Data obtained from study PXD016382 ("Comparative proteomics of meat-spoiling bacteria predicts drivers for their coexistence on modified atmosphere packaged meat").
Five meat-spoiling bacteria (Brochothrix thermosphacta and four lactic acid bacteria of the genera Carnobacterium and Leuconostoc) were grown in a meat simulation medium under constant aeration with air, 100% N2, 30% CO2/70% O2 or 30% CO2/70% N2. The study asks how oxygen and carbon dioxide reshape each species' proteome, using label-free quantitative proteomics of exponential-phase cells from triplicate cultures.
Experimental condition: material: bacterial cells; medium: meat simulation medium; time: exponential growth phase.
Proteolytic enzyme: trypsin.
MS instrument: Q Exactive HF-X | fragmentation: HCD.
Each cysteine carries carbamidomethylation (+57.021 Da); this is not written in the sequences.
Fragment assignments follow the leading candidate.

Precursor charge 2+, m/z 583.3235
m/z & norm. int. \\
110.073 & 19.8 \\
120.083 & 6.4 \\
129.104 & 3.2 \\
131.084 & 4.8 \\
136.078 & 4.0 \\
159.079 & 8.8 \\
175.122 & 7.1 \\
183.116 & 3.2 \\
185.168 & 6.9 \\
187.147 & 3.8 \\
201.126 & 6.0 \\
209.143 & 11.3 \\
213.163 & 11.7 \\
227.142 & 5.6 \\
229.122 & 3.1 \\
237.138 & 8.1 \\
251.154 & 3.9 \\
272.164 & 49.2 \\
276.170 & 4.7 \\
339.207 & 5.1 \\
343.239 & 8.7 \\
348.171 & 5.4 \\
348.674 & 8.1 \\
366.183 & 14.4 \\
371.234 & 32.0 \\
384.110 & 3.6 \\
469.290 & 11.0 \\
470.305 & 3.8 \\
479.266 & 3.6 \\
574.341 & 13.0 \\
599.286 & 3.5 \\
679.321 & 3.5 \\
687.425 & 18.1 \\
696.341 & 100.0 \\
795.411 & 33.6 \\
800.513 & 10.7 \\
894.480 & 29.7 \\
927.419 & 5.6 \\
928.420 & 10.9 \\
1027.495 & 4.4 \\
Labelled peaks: 131.084 a2 | 136.078 imm Y | 159.079 b2 | 175.122 y1 | 185.168 internal IV-CO | 213.163 internal IV | 272.164 b3 | 343.239 a4 | 348.674 y6²⁺ | 371.234 b4 | 470.305 b5 | 599.286 y5 | 679.321 y6-NH3 | 696.341 y6 | 795.411 y7 | 894.480 y8
Top candidate: SAIVVPSYSSR - 99%
Modified residues: none
Calculated mass: 1164.6139 Da
Precursor mass error: +15.9 ppm
Bond coverage: 6 of 10
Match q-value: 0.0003
Organism: Brochothrix thermosphacta
Another precursor seems to contribute: LDHLLAQSLR/2 at m/z 583.35, with 229.122 b2 | 366.183 b3 | 479.266 b4 | 574.341 y5 | 687.425 y6 | 800.513 y7